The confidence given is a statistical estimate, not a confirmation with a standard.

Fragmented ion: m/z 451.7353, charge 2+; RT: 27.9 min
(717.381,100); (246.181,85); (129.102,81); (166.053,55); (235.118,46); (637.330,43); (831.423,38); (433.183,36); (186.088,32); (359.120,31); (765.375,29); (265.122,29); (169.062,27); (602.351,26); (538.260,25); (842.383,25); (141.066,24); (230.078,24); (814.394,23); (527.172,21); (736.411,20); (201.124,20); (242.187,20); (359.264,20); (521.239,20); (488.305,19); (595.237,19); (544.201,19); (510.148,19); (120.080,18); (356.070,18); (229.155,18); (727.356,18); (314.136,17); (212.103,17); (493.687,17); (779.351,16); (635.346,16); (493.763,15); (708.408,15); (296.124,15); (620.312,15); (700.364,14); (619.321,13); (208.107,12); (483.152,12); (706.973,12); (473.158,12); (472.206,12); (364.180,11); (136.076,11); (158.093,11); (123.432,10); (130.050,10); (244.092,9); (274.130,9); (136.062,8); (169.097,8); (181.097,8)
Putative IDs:
1) ANDNEIKV (firm, 99%)
Precursor error: +6.1 ppm; Explained intensity: 36%; From protein: Huntingtin (HTT, P42858); Protein positions: 243-250; Taxon: Homo sapiens; Residues whose order the peaks leave open: K7-V8
Assigned peaks:
mz,ion
158.093,a2
169.062,b2-NH3
186.088,b2
229.155,y2-NH3
246.181,y2
359.120,internal DNE
359.264,y3
472.206,internal DNEI
488.305,y4
527.172,b5-NH3
544.201,b5
602.351,y5
700.364,y6-NH3
717.381,y6
814.394,y7-NH3
831.423,y7

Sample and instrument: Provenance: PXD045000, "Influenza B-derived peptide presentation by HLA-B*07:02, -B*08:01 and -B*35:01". Sample organism: Homo sapiens. Experimental condition: strain: C1R.B*35:01; material: B-lymphoblastoid cells; genotype: transfected with HLA-B*35:01; treatment: uninfected; extract: HLA class I peptides immunopurified with W6/32 antibody; fraction: pool 1. There was no protease digestion in this experiment. Data acquired on Q Exactive.